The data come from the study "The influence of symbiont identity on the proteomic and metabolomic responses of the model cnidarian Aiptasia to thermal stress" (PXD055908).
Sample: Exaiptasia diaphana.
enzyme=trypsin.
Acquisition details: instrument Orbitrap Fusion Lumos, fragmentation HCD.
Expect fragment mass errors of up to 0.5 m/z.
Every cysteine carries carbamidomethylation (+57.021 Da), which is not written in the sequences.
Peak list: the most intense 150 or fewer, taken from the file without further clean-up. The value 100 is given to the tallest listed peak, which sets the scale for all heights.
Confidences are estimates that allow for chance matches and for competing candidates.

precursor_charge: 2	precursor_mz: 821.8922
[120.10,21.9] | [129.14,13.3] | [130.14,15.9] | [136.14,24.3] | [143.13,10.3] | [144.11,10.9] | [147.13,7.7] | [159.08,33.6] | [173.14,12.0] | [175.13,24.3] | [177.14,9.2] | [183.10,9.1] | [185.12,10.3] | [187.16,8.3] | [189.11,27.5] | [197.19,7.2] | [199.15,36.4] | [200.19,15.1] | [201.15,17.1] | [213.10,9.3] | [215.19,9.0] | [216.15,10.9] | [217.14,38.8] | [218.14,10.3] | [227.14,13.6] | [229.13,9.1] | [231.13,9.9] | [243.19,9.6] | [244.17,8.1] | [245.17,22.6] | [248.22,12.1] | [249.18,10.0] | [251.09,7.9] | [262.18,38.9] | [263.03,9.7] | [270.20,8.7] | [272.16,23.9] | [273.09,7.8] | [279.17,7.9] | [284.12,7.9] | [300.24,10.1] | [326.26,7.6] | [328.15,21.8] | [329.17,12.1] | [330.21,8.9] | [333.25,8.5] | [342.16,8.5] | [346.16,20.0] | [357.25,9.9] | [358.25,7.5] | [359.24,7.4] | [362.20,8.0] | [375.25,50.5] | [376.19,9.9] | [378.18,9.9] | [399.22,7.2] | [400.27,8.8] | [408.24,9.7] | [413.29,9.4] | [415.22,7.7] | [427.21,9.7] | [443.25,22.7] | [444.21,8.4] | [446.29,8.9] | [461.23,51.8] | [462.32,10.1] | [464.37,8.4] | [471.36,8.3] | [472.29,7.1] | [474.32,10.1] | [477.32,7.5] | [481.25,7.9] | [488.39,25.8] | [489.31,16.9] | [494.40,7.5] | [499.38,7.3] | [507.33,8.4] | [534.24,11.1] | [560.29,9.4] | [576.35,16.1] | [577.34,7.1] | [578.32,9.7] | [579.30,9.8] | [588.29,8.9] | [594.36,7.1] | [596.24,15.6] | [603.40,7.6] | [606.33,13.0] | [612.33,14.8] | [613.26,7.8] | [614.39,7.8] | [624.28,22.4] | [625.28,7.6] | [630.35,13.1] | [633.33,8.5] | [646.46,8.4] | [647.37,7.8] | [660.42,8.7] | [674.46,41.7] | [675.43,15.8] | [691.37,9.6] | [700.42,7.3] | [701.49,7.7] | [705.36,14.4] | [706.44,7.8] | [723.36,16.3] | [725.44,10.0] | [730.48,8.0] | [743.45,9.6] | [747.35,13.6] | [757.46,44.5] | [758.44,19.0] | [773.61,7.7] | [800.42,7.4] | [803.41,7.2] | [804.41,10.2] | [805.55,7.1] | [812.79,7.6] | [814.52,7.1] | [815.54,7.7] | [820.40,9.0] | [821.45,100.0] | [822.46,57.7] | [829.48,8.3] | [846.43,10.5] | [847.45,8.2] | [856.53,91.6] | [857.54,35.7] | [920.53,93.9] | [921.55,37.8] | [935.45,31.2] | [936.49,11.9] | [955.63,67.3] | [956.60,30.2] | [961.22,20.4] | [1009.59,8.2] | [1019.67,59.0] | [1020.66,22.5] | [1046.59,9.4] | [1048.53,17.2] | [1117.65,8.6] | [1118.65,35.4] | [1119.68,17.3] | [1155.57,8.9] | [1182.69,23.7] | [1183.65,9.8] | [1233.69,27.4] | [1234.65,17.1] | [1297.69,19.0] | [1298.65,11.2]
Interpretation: DTEDYVVM(+15.99)WLLSR
Estimated confidence: very high
Lower-ranked matches: none
Elemental formula: C73H111N17O24S | Calculated monoisotopic mass: 1641.7709 Da | Error: -0.6 ppm | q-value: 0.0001 | Protein: Anoctamin (A0A913Y8U2) | Residues: 62-74 | Neutral mass: 1641.770 Da
Marked peaks: 136.14 imm. Y, 159.08 imm. W, 175.13 y1, 189.11 a2, 199.15 b2-H2O, 217.14 b2, 245.17 y2-NH3, 262.18 y2, 328.15 b3-H2O, 346.16 b3, 357.25 y3-H2O, 375.25 y3, 376.19 y3 M+1, 443.25 b4-H2O, 444.21 b4-H2O M+1, 461.23 b4, 462.32 b4 M+1, 471.36 y4-NH3, 488.39 y4, 596.24 a5, 606.33 b5-H2O, 624.28 b5, 625.28 b5 M+1, 674.46 y5, 675.43 y5 M+1, 705.36 b6-H2O, 706.44 b6-H2O M+1, 723.36 b6, 803.41 y6-H2O, 804.41 b7-H2O, 920.53 y7, 921.55 y7 M+1, 1019.67 y8, 1020.66 y8 M+1, 1155.57 b9, 1182.69 y9, 1183.65 y9 M+1, 1297.69 y10, 1298.65 y10 M+1